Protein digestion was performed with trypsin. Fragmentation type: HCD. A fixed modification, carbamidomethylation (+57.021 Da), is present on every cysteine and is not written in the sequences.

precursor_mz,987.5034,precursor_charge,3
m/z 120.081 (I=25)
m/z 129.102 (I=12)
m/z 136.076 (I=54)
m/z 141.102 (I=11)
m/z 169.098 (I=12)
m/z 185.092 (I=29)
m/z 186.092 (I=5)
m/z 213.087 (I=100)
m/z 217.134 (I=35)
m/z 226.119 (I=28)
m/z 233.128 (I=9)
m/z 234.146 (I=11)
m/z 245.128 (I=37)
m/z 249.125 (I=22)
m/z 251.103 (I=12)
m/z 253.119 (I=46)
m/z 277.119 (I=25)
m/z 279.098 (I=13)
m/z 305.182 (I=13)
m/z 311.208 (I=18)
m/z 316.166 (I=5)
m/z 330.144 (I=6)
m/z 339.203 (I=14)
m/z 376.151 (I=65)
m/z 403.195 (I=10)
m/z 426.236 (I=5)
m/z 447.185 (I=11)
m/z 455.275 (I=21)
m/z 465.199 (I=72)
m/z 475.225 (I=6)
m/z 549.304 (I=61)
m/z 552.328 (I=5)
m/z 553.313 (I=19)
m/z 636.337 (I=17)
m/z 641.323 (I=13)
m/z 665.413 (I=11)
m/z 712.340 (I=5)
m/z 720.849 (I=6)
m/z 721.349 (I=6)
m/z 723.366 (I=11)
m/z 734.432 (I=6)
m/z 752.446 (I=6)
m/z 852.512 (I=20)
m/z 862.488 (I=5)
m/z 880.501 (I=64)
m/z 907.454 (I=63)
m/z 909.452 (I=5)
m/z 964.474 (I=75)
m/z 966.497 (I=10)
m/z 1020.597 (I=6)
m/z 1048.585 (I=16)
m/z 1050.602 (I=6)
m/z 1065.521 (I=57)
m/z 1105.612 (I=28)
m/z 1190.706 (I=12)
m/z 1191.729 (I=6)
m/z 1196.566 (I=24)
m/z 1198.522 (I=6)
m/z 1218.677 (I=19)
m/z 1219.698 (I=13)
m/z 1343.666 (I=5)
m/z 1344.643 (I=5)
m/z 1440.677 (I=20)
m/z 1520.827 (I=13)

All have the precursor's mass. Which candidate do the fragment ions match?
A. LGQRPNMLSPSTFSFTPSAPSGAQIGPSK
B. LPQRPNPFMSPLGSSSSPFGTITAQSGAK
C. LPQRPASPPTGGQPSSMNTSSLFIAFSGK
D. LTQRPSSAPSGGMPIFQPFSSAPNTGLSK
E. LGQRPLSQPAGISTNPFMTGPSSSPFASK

E.

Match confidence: confident
What each peak is: 964.474 (y10), 880.501 (b8), 907.454 (y9), 549.304 (y5), 1065.521 (y11), 245.128 (internal PF), 217.134 (internal PF-CO), 185.092 (internal PS), 1105.612 (b11), 226.119 (internal QP), 120.081 (immonium F), 1196.566 (y12), 455.275 (b4), 1440.677 (y14), 852.512 (a8), 553.313 (b11++), 1218.677 (b12), 636.337 (y6), 1048.585 (b10), 339.203 (internal PAGI), 305.182 (y3), 1520.827 (b15), 1190.706 (a12), 169.098 (internal PA), 129.102 (y1-H2O), 141.102 (internal PA-CO), 665.413 (b6), 234.146 (y2), 723.366 (y7), 734.432 (b7-H2O), 752.446 (b7), 721.349 (y14++ 13C), 1020.597 (a10), 720.849 (y14++), 712.340 (y14-NH3++), 316.166 (internal PFA), 426.236 (internal PLSQ), 552.328 (b5), 862.488 (b8-H2O)